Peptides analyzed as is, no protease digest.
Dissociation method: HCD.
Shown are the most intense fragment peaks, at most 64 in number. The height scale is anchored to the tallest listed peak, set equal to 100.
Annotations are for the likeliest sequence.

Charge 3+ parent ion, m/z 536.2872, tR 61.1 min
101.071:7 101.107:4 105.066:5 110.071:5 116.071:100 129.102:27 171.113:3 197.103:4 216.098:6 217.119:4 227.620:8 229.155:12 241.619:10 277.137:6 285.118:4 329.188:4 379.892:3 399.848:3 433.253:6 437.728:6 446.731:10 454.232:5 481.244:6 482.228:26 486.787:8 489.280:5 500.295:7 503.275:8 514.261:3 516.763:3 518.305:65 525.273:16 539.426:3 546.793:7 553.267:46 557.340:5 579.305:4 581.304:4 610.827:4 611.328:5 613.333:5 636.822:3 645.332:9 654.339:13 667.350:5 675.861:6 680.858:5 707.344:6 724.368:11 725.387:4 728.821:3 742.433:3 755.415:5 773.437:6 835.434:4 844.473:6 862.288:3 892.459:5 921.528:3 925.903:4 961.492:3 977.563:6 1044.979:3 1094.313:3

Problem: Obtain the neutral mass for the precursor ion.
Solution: Using (m/z − 1.00728) × 3, the mass is 1605.840 Da.

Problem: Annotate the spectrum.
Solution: {"116.071": "y1", "229.155": "y2", "482.228": "b4", "241.619": "b4(2+)", "553.267": "b5", "277.137": "b5(2+)", "707.344": "b7", "835.434": "b8", "892.459": "b9", "446.731": "b9(2+)", "503.275": "b10(2+)", "546.793": "b11(2+)", "610.827": "b12(2+)", "654.339": "b13(2+)", "197.103": "b2-NH3", "437.728": "b9-H2O(2+)", "645.332": "b13-H2O(2+)", "680.858": "b14-H2O(2+)", "525.273": "a5", "171.113": "int GL", "216.098": "int SQ", "101.071": "imm. Q", "101.107": "imm. K", "110.071": "imm. H", "611.328": "b12(2+)+i"}

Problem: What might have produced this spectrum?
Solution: GRMHAPGKGLSQSALP
Confidence: near certain, 99%
Next best: none

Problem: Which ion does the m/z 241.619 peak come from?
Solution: You are looking at b4(2+) at m/z 241.619, which corresponds to the first 4 residues (GRMH), charge 2+.

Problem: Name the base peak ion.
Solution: The signal at m/z 116.071 corresponds to y1, namely the last residue (P), charge 1+.